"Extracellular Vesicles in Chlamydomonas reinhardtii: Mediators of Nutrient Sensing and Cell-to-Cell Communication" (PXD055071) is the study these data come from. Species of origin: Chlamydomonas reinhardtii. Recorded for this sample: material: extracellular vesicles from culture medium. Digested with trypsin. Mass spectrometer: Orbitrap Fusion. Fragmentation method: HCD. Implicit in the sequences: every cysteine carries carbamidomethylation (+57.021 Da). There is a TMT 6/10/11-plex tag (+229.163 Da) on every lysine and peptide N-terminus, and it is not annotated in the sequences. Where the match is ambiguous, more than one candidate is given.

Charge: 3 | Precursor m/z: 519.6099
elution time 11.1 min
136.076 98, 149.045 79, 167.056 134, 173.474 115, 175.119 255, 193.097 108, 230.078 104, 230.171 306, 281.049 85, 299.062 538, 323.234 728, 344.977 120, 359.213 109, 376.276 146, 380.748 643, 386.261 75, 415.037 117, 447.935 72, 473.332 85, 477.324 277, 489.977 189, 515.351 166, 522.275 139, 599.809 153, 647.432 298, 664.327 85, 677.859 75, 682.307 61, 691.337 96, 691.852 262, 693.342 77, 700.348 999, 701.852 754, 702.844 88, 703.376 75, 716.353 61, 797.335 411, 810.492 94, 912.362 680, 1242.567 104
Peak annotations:
175.119 y1 +R
323.234 y3(2+) +IK
380.748 y4(2+) +D
599.809 y7(2+) +YCD
359.213 b1 +E
522.275 b2 +Y
682.307 b3 +C
797.335 b4 +D
912.362 b5 +D
691.852 b7(2+) +IK
515.351 y2-NH3
136.076 imm(Y)
230.171 intact tag
Ranking: {"EYCDDIKR": "secure, 99%"}
PTMs: only the fixed ones
Precursor mass error: +0.5 ppm
Intensity explained: 44%
Bonds covered: 6 of 7
Protein's organism: Chlamydomonas reinhardtii
Neutral mass: 1555.808 Da